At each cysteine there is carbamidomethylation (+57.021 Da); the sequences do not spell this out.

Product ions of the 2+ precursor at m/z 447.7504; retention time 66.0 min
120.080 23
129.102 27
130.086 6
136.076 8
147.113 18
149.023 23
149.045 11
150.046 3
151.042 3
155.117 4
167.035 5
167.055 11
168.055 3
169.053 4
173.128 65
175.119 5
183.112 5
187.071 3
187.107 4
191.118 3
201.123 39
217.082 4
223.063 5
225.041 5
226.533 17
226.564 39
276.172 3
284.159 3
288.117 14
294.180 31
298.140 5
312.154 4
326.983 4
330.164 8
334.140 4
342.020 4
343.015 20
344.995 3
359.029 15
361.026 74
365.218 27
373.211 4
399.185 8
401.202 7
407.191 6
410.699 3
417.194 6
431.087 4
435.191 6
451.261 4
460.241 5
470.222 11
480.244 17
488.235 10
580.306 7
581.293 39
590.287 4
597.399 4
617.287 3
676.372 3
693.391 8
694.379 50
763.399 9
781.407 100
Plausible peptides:
1) ISLTDAFK, probability 0.99
Mods: none; Elemental formula: C41H67N9O13; Precursor error: +0.5 ppm; Intensity explained: 58%; From protein: Phosphate propanoyltransferase (Ferpe_1605, H9UDS1); Position in protein: 78-85; Protein's organism: Fervidobacterium pennivorans; Termini: one end was not made by the enzyme
Ions assigned:
120.080 23 imm. F
129.102 27 y1-H2O
130.086 6 y1-NH3
136.076 8 unassigned
147.113 18 y1
149.023 23 unassigned
149.045 11 unassigned
150.046 3 unassigned
151.042 3 unassigned
155.117 4 unassigned
167.035 5 unassigned
167.055 11 unassigned
168.055 3 unassigned
169.053 4 unassigned
173.128 65 a2
175.119 5 unassigned
183.112 5 b2-H2O
187.071 3 int DA
187.107 4 unassigned
191.118 3 unassigned
201.123 39 b2
217.082 4 int TD
223.063 5 unassigned
225.041 5 unassigned
226.533 17 unassigned
226.564 39 unassigned
276.172 3 y2-H2O
284.159 3 unassigned
288.117 14 int TDA
294.180 31 y2
298.140 5 unassigned
312.154 4 int LTD-H2O
326.983 4 unassigned
330.164 8 int LTD
334.140 4 int DAF
342.020 4 unassigned
343.015 20 unassigned
344.995 3 unassigned
359.029 15 unassigned
361.026 74 unassigned
365.218 27 y3
373.211 4 unassigned
399.185 8 unassigned
401.202 7 int LTDA
407.191 6 unassigned
410.699 3 unassigned
417.194 6 int SLTD
431.087 4 unassigned
435.191 6 unassigned
451.261 4 unassigned
460.241 5 unassigned
470.222 11 unassigned
480.244 17 y4
488.235 10 unassigned
580.306 7 unassigned
581.293 39 y5
590.287 4 unassigned
597.399 4 unassigned
617.287 3 unassigned
676.372 3 y6-H2O
693.391 8 unassigned
694.379 50 y6
763.399 9 y7-H2O
781.407 100 y7

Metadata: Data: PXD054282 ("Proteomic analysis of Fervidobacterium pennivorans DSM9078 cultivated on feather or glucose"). The biological source of the sample is Fervidobacterium pennivorans DSM 9078. Experimental condition: strain: DSM 9078; genome: CP003260. The proteins had been digested by trypsin. Measurements were performed with Orbitrap Exploris 480 as the instrument.